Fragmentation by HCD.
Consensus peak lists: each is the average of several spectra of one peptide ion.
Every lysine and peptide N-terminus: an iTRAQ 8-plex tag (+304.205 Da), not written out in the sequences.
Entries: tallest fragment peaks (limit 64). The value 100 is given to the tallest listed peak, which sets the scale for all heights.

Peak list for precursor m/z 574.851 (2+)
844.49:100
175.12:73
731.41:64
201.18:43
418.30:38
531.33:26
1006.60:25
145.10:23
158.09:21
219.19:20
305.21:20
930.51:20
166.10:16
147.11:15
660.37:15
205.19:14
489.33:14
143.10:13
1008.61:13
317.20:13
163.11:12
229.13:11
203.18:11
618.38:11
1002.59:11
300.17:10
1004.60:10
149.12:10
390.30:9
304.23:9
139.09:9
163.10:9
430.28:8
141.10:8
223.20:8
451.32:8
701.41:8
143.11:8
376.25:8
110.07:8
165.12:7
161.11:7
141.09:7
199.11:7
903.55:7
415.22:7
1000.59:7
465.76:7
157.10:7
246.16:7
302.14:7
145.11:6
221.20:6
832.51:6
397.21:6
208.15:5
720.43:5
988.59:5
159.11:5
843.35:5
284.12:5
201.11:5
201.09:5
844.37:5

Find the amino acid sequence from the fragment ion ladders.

In neutral form, the 2+ precursor at m/z 574.851 has a mass of 1147.687 Da.

Series: y; read from: C-terminus; start: water plus a proton (19.018):
y1 175.12: +156.10 = R
y2 246.16: +71.04 = A
y3 317.20: +71.04 = A
y4 430.28: +113.08 = L/I
y5 531.33: +101.05 = T
y6 660.37: +129.04 = E
y7 731.41: +71.04 = A
Subtract the last y ion from the whole peptide (MH+): 417.28 = L/I with the terminal +304.21

b series, N-terminal residue first, counted from a proton (1.007):
b1 418.30: +417.29 = L/I with the terminal +304.21
b2 489.33: +71.03 = A
b3 618.38: +129.05 = E
b5 832.51: +214.13 = a gap, perhaps L/I + T
b6 903.55: +71.04 = A
Last b ion to MH+ minus water: 227.13 = a gap, perhaps A + R, or L/I + N, or Q + V

The matching sequence is IAETLAAR, which has a calculated mass of 1147.687 Da. Telling L from I takes more than these masses.

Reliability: 0.99
Labelled peaks:
y1+ 175.12
y2+ 246.16
y3+ 317.20
y4+ 430.28
y5+ 531.33
y6+ 660.37
y7+ 731.41
b1+ 418.30
b2+ 489.33
b3+ 618.38
b5+ 832.51
b6+ 903.55
y1-NH3+ 158.09
y2-NH3+ 229.13
y3-NH3+ 300.17
b4-H2O+ 701.41
a1+ 390.30
int(AET-H2O) 284.12
int(AET) 302.14
int(AETL) 415.22
tag ion 305.21